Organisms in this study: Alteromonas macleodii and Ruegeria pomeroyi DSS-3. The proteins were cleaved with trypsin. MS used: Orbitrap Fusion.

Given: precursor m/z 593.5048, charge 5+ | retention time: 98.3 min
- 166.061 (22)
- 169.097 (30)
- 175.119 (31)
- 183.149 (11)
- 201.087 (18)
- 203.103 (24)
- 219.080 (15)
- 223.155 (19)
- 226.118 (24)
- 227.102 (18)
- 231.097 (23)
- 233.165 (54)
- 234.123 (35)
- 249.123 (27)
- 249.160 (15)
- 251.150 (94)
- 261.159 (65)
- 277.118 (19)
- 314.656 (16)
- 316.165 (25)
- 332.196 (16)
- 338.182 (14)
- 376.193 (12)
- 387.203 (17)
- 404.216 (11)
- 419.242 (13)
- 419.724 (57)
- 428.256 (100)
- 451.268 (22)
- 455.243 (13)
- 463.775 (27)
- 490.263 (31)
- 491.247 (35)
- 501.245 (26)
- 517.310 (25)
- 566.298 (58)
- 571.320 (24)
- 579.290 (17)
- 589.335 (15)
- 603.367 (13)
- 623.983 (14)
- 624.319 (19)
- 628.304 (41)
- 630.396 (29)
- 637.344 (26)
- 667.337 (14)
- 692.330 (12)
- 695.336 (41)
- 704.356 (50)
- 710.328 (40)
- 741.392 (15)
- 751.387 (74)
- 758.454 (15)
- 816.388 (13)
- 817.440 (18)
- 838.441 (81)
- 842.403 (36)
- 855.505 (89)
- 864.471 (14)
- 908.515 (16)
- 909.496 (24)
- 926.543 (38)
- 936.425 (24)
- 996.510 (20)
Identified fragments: 223.16 is a2, 251.15 is b2, 314.66 is y6++, 316.17 is int(PAF), 338.18 is int(LHS), 387.20 is int(PAFA), 404.22 is y4, 419.24 is b4, 419.72 is y8++, 455.24 is y9++, 491.25 is y5, 501.25 is int(PAFAN), 623.98 is y18+++, 624.32 is y18+++ M+1, 628.30 is y6, 637.34 is b6, 741.39 is y7, 751.39 is b7, 838.44 is y8, 864.47 is b8, 996.51 is y10
ID: LHPAFANLTEAEM[Oxidation]IKDGLSAPLHSGAEK
Assignment confidence: firm
Monoisotopic mass: 2962.4859 Da
Share of listed intensity explained: 34%
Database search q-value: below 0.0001
From protein: TRAP transporter solute receptor, TAXI family (SPO2187, Q5LRE3)
Organism: Ruegeria pomeroyi
Further peaks fit a co-eluting peptide: LYGAEPANFLDVGGGATK [z=3] - 490.26 is y6, 704.36 is y8, 816.39 is b8, 817.44 is y9